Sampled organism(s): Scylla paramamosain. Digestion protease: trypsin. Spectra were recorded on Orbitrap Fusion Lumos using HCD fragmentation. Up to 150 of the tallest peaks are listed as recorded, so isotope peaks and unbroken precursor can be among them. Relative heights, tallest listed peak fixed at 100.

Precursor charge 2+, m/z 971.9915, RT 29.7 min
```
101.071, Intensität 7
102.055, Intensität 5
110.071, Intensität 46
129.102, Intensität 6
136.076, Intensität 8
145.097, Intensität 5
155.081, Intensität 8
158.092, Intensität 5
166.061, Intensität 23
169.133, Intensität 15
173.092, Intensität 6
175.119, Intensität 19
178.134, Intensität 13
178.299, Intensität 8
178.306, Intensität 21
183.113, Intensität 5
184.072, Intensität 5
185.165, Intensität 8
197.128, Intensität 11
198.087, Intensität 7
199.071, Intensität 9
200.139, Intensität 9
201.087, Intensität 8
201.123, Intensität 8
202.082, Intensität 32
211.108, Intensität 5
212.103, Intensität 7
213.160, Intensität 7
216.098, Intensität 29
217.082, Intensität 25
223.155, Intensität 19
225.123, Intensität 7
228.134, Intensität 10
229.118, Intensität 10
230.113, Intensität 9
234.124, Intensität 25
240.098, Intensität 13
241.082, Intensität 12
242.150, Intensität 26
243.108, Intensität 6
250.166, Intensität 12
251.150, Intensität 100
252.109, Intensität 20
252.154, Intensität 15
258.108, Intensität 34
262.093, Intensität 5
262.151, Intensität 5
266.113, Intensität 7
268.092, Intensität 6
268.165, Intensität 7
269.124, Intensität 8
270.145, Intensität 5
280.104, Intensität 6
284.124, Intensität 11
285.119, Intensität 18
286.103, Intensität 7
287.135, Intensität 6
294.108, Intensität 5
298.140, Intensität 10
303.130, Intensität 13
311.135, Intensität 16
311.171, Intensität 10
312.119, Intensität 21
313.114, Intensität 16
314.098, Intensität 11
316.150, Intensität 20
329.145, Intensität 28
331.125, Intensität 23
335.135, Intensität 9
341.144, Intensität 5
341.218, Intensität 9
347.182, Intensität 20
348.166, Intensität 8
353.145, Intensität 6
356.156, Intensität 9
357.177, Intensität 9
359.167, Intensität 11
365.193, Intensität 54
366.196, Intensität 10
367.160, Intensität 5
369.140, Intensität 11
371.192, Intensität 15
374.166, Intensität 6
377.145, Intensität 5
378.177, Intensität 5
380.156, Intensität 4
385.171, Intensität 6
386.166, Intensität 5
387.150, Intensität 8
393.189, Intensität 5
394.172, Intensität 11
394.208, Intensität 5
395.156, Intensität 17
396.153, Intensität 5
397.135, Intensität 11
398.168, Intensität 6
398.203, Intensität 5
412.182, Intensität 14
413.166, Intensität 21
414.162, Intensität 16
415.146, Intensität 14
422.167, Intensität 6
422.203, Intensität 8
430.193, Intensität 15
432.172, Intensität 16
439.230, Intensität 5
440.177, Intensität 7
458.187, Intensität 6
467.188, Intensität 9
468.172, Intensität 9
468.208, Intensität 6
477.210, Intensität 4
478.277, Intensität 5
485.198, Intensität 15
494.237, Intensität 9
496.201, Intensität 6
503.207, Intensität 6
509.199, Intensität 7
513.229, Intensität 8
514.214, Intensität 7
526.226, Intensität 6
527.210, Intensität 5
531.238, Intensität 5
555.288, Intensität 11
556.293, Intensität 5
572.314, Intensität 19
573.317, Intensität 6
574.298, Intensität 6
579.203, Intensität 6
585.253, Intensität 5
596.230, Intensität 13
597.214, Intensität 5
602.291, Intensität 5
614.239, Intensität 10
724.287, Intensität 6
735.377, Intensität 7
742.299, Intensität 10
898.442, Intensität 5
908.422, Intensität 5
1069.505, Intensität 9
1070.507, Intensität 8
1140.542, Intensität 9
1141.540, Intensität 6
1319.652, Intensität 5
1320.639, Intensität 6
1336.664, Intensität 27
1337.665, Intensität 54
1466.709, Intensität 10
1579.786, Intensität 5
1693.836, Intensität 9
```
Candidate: LHNLEPVAGNYYPVNSR, high, 99%
Modifications: none; Formula: C87H131N25O26; Calculated monoisotopic mass: 1941.9697 Da; Error: -0.6 ppm; Share of listed intensity explained: 30%; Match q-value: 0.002; Protein match: Alpha-mannosidase (O3P69_014505, A0AAW0TCB6); Neutral mass: 1941.968 Da; Order taken from the database: L1-H2, P6-V7, G9-N10, P13-N15
Ion assignments:
102.055 → imm E
110.071 → imm H
136.076 → imm Y
158.092 → y1-NH3
175.119 → y1
223.155 → a2
228.134 → int. VAG
243.108 → int. AGN
251.150 → b2
252.154 → b2 isotope
262.151 → y2
268.165 → int. PVA
311.171 → int. PVN
335.135 → int. GNY
347.182 → b3-H2O
348.166 → b3-NH3
357.177 → int. NLE
359.167 → y3-NH3
365.193 → b3
366.196 → b3 isotope
398.203 → int. PVNS
439.230 → int. PVAGN
478.277 → b4
494.237 → int. HNLE
555.288 → y5-NH3
556.293 → y5-NH3 isotope
572.314 → y5
573.317 → y5 isotope
602.291 → int. PVAGNY
735.377 → y6
898.442 → y7
1069.505 → y9
1070.507 → y9 isotope
1140.542 → y10
1141.540 → y10 isotope
1336.664 → y12